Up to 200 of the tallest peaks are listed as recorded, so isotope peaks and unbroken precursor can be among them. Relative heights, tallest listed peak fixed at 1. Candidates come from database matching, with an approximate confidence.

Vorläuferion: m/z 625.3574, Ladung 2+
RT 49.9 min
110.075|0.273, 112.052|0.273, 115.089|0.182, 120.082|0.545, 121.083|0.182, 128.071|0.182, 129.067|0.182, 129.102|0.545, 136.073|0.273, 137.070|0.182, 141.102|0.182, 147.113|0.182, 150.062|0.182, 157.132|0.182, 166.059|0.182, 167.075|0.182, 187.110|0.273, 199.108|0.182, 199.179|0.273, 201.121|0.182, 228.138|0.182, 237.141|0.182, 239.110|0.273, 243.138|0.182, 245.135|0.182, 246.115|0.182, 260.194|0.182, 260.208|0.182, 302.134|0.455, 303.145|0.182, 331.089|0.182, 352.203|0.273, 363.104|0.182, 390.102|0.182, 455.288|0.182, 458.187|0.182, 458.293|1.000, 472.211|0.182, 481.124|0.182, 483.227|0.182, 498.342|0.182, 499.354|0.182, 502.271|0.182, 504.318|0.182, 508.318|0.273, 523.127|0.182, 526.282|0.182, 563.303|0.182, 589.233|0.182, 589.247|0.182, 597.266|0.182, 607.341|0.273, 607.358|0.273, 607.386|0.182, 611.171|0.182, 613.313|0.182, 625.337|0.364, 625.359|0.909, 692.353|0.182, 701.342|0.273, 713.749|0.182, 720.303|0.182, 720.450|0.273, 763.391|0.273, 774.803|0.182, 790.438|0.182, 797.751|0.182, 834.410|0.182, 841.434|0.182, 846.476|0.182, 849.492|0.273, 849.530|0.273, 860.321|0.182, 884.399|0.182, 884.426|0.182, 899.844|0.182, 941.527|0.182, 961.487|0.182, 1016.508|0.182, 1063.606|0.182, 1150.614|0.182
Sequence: VSDVELVFLTK (confidence 0.90)
PTMs: none | Chemical formula: C58H96N12O18 | Calculated mass: 1248.6966 Da | Precursor mass error: +3.0 ppm | Cleavages seen: 7 of 10 | Stretches of unproven order: E5-L6, F8-T10
Fragment annotation: 147.113 (y1); 508.318 (y4); 607.386 (y5); 849.492 (y7); 1063.606 (y9); 1150.614 (y10); 187.110 (b2); 302.134 (b3); 129.102 (y1-H2O); 625.359 (prec(2+)); 120.082 (imm(F))

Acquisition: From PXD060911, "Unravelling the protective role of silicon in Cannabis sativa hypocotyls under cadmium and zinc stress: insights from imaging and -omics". The specimen is from Cannabis sativa. Conditions of this sample: material: hypocotyl; treatment: cadmium + silicon. Digestion enzyme: trypsin. MS instrument: TripleTOF 6600 | fragmentation: CID.